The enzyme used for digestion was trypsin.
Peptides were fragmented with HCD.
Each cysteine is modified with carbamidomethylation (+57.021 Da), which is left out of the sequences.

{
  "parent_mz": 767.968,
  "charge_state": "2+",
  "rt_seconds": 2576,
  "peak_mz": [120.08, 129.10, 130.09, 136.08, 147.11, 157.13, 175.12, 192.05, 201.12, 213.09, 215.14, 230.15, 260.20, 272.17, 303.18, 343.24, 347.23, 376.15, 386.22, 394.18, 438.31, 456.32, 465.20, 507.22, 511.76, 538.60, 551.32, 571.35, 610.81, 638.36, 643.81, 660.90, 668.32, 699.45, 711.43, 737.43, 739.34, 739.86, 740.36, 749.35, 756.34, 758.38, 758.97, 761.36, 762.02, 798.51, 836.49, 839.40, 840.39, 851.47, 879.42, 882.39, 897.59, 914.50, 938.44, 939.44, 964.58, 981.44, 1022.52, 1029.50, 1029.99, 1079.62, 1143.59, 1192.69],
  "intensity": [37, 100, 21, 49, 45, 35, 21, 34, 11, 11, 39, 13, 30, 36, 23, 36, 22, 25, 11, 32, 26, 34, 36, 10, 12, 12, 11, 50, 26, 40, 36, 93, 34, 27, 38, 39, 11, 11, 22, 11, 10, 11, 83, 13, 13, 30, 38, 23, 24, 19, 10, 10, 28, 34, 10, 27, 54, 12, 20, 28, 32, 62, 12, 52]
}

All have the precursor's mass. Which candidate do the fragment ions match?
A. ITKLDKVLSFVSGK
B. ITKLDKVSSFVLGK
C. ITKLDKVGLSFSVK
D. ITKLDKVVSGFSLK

Candidate D: ITKLDKVVSGFSLK. Matching the b and y ions to the spectrum gives 14 for A, 14 for B, 14 for C and 19 for D.

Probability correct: 99%
What each peak is:
- Imm-F, 120.08
- y1-H2O, 129.10
- y1-NH3, 130.09
- y1, 147.11
- internal SL, 201.12
- b2, 215.14
- internal TK, 230.15
- y2, 260.20
- b3, 343.24
- y3, 347.23
- b4-H2O, 438.31
- b4, 456.32
- y5, 551.32
- b5, 571.35
- y6, 638.36
- y12²⁺, 660.90
- b6, 699.45
- y13²⁺, 711.43
- y7, 737.43
- precursor-H2O²⁺, 758.97
- b7, 798.51
- y8, 836.49
- b8, 897.59
- y9, 964.58
- y10, 1079.62
- y11, 1192.69